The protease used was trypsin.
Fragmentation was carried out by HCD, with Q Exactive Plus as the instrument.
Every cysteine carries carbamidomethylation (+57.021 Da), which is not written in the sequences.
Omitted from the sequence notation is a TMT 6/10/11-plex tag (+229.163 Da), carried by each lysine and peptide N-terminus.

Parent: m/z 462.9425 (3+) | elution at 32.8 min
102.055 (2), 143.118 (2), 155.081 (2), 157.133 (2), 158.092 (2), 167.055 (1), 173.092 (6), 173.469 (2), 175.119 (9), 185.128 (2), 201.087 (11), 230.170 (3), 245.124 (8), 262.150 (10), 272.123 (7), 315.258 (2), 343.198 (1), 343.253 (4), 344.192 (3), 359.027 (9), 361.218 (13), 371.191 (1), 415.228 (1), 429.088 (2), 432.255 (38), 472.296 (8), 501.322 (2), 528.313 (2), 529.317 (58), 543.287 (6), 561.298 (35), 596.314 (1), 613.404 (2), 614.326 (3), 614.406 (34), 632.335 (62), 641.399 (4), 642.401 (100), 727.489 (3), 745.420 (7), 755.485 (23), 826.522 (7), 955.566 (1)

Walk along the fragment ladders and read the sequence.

The uncharged mass of the precursor at m/z 462.9425 (3+) is 1385.806 Da.

y ladder, read from the C-terminal end, beginning with water plus a proton (19.018):
y1 175.119: +156.101 = R
y2 262.150: +87.031 = S
y3 361.218: +99.068 = V
y4 432.255: +71.037 = A
y5 561.298: +129.043 = E
y6 632.335: +71.037 = A
y7 745.420: +113.085 = L/I
The gap from the last y ion to the whole peptide (MH+) is 641.39, which corresponds to residues left unassigned

b series, read from the N-terminus, starting from a proton (1.007):
b1 343.253: +342.246 = L/I with the terminal +229.16
b2 472.296: +129.043 = E
b3 529.317: +57.021 = G
b4 642.401: +113.084 = L/I
b5 755.485: +113.084 = L/I
b6 826.522: +71.037 = A
b7 955.566: +129.044 = E

The matched peptide is LEGLIAEAVSR, calculated mass 1385.808 Da. Caveat: nothing in these steps tells L from I.

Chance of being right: 0.99
Peak identities: 175.12 (y1), 262.15 (y2), 361.22 (y3), 432.26 (y4), 561.30 (y5), 632.34 (y6), 745.42 (y7), 343.25 (b1), 472.30 (b2), 529.32 (b3), 642.40 (b4), 755.49 (b5), 826.52 (b6), 955.57 (b7), 158.09 (y1-NH3), 245.12 (y2-NH3), 344.19 (y3-NH3), 415.23 (y4-NH3), 543.29 (y5-H2O), 614.33 (y6-H2O), 315.26 (a1), 501.32 (a3), 614.41 (a4), 727.49 (a5), 157.13 (int IA-CO), 173.09 (int AE-CO), 185.13 (int IA), 201.09 (int AE), 272.12 (int AEA), 371.19 (int AEAV), 102.06 (imm(E)), 230.17 (cleaved tag)